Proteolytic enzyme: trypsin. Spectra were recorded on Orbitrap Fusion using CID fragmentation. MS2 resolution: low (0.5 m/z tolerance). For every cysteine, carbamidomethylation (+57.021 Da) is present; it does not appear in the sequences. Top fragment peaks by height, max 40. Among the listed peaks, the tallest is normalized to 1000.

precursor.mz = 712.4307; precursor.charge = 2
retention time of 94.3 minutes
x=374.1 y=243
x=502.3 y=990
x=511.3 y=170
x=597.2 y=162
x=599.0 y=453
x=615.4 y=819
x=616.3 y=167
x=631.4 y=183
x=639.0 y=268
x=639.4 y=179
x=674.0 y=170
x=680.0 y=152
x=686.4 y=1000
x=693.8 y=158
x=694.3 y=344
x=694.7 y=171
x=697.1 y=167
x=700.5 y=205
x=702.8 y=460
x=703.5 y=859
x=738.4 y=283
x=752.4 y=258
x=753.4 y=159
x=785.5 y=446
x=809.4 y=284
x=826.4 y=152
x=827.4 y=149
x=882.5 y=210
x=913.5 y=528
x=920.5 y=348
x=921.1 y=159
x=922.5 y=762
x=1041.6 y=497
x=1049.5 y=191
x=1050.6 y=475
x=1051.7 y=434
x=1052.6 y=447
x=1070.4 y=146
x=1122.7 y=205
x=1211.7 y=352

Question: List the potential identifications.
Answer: VLGLQQVAIGALNK (0.99)

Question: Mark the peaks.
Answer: 686.4 -> y7, 502.3 -> y5, 703.5 -> precursor-H2O^2, 615.4 -> y6, 922.5 -> b9, 913.5 -> y9, 1041.6 -> y10, 1050.6 -> b11, 785.5 -> y8, 1211.7 -> y12, 809.4 -> b8, 738.4 -> b7, 374.1 -> y3, 639.4 -> b6, 511.3 -> b5, 616.3 -> y6+i